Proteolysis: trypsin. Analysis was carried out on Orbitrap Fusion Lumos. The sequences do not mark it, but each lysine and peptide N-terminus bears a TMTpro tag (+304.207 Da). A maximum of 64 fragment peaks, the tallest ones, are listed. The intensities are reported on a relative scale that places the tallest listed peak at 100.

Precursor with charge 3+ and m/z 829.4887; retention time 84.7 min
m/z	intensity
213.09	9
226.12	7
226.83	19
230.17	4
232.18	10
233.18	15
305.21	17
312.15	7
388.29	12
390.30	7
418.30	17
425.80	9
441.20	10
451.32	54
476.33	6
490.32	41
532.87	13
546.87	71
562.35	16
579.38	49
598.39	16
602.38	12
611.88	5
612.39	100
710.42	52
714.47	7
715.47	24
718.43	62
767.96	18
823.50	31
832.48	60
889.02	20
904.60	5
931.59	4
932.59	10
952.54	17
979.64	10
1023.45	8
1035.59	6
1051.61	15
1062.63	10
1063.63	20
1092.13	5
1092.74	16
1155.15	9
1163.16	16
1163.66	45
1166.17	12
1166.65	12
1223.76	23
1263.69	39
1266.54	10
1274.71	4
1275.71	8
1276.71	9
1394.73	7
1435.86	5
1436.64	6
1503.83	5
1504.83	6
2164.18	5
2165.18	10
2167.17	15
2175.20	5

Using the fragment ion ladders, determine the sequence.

Precursor (3+) at m/z 829.4887: neutral mass 2485.444 Da.

Beginning at water plus a proton (19.018), read the y ions from the C-terminus:
y1 451.32: +432.30 = K(+304.21)
y2 579.38: +128.06 = Q
y3 710.42: +131.04 = M
y4 823.50: +113.08 = L/I
y5 952.54: +129.04 = E
y6 1051.61: +99.07 = V
y8 1263.69: +212.08 = possibly D + P
y9 1394.73: +131.04 = M
From the last y ion to the whole peptide (MH+): 1091.72 = a gap, not read here

The b-ion series, read from the N-terminus, with a start of 1.007 (one proton):
b1 418.30: +417.29 = L/I with the terminal +304.21
b3 979.64: +561.34 = possibly E + K(+304.21)
b5 1223.76: +244.12 = possibly F + P, or L/I + M

From b 979.64, y 1394.73 and the neutral mass: 113.09 = L/I

These steps get as far as L[561.34 Da]LM[212.08 Da]VELMQK, leaving the gaps open. Any L could be I.

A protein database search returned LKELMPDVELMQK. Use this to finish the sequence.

561.34 = K[TMTpro]E (calculated 561.345)
212.08 = PD (calculated 212.080)
Its calculated mass is 2485.447 Da, and the precursor gives 2485.444.

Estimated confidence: 0.99
Peak labels: y1 (451.32); y2 (579.38); y3 (710.42); y4 (823.50); y5 (952.54); y6 (1051.61); y8 (1263.69); y9 (1394.73); b1 (418.30); b2++ (425.80); b3 (979.64); b3++ (490.32); b4++ (546.87); b5 (1223.76); b5++ (612.39); b7++ (718.43); b8++ (767.96); b9++ (832.48); b10++ (889.02); y2-NH3 (562.35); a1 (390.30); int PD (213.09); int PDV (312.15); int PDVE (441.20); tag ion (305.21)
Probably co-isolated: SPLLPQLGLGADYTYSNGYR [z=3] - b3 (602.38); b4 (715.47); y8 (1023.45); y11 (1266.54); y13 (1436.64)